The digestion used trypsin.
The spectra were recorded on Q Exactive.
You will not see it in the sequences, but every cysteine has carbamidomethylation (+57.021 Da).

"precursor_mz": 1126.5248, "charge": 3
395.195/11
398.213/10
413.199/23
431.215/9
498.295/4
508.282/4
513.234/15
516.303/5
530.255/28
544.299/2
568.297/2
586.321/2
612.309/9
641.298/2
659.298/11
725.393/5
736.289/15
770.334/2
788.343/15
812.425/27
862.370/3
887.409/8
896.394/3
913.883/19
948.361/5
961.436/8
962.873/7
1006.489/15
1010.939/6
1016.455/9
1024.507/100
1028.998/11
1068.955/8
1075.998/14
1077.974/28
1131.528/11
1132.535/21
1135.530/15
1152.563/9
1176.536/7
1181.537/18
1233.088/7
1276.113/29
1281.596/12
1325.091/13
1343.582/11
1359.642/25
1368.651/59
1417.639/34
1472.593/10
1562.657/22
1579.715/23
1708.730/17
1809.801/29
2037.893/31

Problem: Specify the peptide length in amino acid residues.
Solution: The peptide has 30 residues.

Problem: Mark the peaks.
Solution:
398.213 y3
513.234 y4
612.309 y5
725.393 y6
812.425 y7
1024.507 y9
1152.563 y10
1281.596 y11
641.298 y11++
1562.657 y13
1010.939 y17++
1181.537 y20++
1325.091 y23++
1417.639 y25++
431.215 b4
544.299 b5
1006.489 y9-H2O
1135.530 y10-NH3
1579.715 y14-H3PO4
1708.730 y15-H3PO4
1809.801 y16-H3PO4
2037.893 y18-H3PO4
1075.998 y19-H3PO4++
1132.535 y20-H3PO4++
1276.113 y23-H3PO4++
1368.651 y25-H3PO4++
413.199 b4-H2O
516.303 a5

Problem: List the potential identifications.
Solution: IETSIGQSTVIIDLTEDS(ph)NEQPDSLVDHNK
Chance of being right: 90%
Alternatives: IETSIGQSTVIIDLT(ph)EDSNEQPDSLVDHNK 10%
Same sequence; the site is what is uncertain.

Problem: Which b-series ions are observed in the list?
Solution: b4 and b5.

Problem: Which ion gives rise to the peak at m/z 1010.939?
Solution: m/z 1010.939 = y17++; the last 17 residues (LTEDSNEQPDSLVDHNK), charge 2+.